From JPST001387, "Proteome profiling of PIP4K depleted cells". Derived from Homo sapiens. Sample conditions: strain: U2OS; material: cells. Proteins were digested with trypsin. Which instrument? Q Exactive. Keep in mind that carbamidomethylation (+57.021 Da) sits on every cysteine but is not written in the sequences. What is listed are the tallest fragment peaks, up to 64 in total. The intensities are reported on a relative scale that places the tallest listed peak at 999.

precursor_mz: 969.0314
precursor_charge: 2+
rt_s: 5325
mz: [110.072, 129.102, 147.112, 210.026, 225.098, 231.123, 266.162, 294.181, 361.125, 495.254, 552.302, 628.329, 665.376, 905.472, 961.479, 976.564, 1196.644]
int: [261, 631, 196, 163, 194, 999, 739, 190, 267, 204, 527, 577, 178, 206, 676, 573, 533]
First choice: KHSQFIGYPITLYLEK
Est. probability: 0.45
Next best: KHSQFLGYPITLYLEK, 0.45
Observed mass: 1936.048 Da
Assigned peaks, taking the likeliest candidate:
147.112,y1 +K
552.302,y4 +YLE
665.376,y5 +L
976.564,y8 +PIT
1196.644,y10 +GY
266.162,b2 +KH
628.329,b5 +SQF
961.479,b8 +IGY
129.102,y1-H2O
225.098,int(HS)
110.072,imm. H